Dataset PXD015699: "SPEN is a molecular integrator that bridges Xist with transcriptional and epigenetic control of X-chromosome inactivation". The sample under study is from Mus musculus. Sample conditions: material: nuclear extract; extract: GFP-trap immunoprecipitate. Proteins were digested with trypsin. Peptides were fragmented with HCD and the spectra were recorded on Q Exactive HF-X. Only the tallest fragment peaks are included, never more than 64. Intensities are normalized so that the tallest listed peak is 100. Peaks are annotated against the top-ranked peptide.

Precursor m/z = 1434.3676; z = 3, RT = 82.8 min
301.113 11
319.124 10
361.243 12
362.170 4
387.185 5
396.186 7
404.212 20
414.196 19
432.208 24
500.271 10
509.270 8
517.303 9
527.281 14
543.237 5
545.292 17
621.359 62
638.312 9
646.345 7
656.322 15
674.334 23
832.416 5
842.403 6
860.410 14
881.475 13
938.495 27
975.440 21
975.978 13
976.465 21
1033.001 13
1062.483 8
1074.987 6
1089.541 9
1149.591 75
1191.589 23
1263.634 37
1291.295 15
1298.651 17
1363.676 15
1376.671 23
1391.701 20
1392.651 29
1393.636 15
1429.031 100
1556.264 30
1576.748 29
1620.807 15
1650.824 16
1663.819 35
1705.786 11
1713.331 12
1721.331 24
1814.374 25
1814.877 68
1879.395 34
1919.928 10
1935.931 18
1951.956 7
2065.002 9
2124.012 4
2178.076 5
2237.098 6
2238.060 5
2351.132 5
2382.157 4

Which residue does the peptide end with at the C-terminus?
That is lysine (K).

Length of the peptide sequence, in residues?
It contains 38 residues.

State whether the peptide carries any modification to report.
No modifications to list.

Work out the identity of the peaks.
361.243 -> y_3, 621.359 -> y_5, 881.475 -> y_7, 938.495 -> y_8, 1149.591 -> y_10, 1263.634 -> y_11, 1650.824 -> y_14, 975.978 -> y_16++, 2065.002 -> y_17, 1033.001 -> y_17++, 2178.076 -> y_18, 1089.541 -> y_18++, 2382.157 -> y_20, 1191.589 -> y_20++, 1298.651 -> y_22++, 1556.264 -> y_27++, 1663.819 -> y_29++, 1721.331 -> y_30++, 1814.374 -> y_31++, 319.124 -> b_4, 432.208 -> b_5, 545.292 -> b_6, 674.334 -> b_7, 860.410 -> b_8, 975.440 -> b_9, 1576.748 -> b_15, 1705.786 -> b_16, 1919.928 -> b_18, 2124.012 -> b_20, 2237.098 -> b_21, 2351.132 -> b_22, 301.113 -> b_4-H2O, 414.196 -> b_5-H2O, 527.281 -> b_6-H2O, 656.322 -> b_7-H2O, 842.403 -> b_8-H2O, 404.212 -> a_5, 832.416 -> a_8, 362.170 -> internal PYT, 387.185 -> internal SDAL, 1814.877 -> y_31++ isotope

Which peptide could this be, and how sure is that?
1) SSSGLLEWDSKSDALETLGFLNHYQMKNPNGPYPYTLK | confident

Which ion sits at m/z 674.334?
m/z 674.334 is b_7: the first 7 residues (SSSGLLE), charge 1+.

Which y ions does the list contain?
y3, y5, y7, y8, y10, y11, y14, y16, y17, y18, y20, y22, y27, y29, y30 and y31.

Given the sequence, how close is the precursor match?
The theoretical m/z is 1434.3668, which gives an error of +0.5 ppm.

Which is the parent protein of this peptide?
Heterogeneous nuclear ribonucleoprotein L (Hnrnpl, Q8R081), residues 539 to 576.